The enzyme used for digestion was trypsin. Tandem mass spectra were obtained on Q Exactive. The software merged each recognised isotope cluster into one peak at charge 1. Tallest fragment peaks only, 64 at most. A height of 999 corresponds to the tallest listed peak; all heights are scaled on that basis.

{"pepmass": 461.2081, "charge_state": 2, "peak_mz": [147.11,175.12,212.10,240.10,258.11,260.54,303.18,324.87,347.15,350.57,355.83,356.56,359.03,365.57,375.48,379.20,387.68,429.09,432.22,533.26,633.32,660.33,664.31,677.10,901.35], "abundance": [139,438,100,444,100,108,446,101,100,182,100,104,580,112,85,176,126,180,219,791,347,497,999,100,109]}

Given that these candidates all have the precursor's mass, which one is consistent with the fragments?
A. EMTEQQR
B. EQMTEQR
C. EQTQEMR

B.

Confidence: almost certain
Peak identities: 175.12 = y1; 240.10 = b2-H2O; 258.11 = b2; 303.18 = y2; 387.68 = y6-H2O++; 432.22 = y3; 533.26 = y4; 664.31 = y5